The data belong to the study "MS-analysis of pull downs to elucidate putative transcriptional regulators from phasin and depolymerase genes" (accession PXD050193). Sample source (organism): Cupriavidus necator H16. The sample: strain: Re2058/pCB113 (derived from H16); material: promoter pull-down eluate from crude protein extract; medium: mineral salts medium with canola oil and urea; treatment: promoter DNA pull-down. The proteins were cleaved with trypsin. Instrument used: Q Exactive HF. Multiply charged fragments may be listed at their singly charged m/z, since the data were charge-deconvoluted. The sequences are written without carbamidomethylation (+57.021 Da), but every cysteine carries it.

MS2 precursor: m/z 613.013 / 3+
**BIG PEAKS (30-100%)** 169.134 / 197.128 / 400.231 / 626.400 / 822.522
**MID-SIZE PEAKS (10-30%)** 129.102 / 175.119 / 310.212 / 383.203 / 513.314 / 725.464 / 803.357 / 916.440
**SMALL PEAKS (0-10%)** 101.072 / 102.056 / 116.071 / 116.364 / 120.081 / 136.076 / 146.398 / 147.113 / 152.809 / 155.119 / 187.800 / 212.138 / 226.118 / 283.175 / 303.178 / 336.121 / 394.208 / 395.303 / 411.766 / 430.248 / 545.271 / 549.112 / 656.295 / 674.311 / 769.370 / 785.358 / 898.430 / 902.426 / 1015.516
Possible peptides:
  [Delta:H(2)C(2)]-AGKFDEEIVPVLIPQR | 85%
Calculated monoisotopic mass: 1836.0145 Da
Bonds covered: 13 of 15
Precursor neutral mass: 1836.017 Da
Order not shown by the fragments: A1-K3
Peak identities: 822.522 y7+ | 169.134 int(VP-CO) | 626.400 y5+ | 197.128 int(VP) | 400.231 y3+ | 310.212 int(IVP) | 803.357 b7+ | 916.440 b8+ | 175.119 y1+ | 383.203 y3-NH3+ | 513.314 y4+ | 725.464 y6+ | 545.271 b5+ | 102.056 imm. E | 120.081 imm. F | 430.248 b4+ | 226.118 int(PQ) | 1015.516 b9+ | 283.175 b3+ | 411.766 y7++ | 898.430 b8-H2O+ | 785.358 b7-H2O+ | 656.295 b6-H2O+ | 674.311 b6+ | 101.072 imm. Q | 303.178 y2+